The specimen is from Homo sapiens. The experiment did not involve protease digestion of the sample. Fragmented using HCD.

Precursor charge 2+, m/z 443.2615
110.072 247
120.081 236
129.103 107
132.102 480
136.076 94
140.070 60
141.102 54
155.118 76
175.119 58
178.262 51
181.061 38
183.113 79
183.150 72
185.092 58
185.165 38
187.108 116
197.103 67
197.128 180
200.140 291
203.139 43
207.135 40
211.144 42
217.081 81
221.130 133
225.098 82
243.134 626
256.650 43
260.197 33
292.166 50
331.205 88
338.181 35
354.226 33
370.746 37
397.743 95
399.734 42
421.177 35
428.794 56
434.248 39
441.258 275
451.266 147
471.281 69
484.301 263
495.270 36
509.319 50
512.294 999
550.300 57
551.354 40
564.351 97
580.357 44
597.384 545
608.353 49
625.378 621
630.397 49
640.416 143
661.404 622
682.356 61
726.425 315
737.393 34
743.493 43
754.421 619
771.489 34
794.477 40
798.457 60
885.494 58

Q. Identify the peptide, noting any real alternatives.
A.
  RVGQALEL, strong

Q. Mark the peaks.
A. y(1) = 132.102; b(4)²⁺ = 221.130; y(2)-H2O = 243.134; b(5)²⁺ = 256.650; b(4) = 441.258; a(5) = 484.301; b(5)-NH3 = 495.270; b(5) = 512.294; a(6) = 597.384; b(6)-NH3 = 608.353; b(6) = 625.378; a(7) = 726.425; b(7)-NH3 = 737.393; b(7) = 754.421
Likely interfering peptide: NIDVSHPIIYR [z=3] - y(1) = 175.119; y(2) = 338.181; y(3) = 451.266; y(4) = 564.351; y(5) = 661.404; y(6) = 798.457; y(7) = 885.494